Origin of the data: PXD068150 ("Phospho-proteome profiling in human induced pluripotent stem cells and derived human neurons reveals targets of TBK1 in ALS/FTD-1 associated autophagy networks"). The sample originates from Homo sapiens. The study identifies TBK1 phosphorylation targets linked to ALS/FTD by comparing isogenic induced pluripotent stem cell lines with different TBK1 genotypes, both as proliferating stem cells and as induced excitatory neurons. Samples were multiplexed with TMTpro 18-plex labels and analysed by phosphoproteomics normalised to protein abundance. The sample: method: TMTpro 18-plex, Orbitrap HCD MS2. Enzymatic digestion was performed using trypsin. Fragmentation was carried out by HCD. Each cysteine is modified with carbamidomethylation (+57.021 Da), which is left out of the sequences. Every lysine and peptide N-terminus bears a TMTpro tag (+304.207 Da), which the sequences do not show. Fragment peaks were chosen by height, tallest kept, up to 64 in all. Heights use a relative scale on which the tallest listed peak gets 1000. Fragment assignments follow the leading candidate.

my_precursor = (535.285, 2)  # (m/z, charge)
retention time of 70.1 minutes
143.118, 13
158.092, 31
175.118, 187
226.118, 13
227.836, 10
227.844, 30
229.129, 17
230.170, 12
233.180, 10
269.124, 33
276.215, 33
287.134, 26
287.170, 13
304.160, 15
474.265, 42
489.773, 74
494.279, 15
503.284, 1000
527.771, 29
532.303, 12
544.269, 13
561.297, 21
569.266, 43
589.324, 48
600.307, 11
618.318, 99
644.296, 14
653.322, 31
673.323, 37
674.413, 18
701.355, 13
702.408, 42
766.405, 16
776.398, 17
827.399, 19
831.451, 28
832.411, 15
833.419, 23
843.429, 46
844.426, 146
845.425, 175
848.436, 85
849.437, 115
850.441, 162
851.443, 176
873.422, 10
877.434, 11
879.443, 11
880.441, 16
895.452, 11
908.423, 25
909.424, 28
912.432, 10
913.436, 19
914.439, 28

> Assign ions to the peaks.
503.284 [p-CH4SO^2] | 175.118 [y1] | 618.318 [y6] | 589.324 [b4-CH4SO] | 702.408 [b5-CH4SO] | 474.265 [y4] | 158.092 [y1-NH3] | 653.322 [b4] | 831.451 [b6-CH4SO] | 287.134 [y2-NH3] | 561.297 [y5] | 766.405 [b5] | 304.160 [y2] | 544.269 [y5-NH3] | 532.303 [b3-CH4SO] | 895.452 [b6] | 600.307 [y6-H2O] | 877.434 [b6-H2O]

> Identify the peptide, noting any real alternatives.
M[Oxidation]GSGIER, probability 0.99

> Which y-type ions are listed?
y1, y2, y4, y5 and y6.

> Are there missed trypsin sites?
None present.

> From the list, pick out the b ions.
b4, b5 and b6.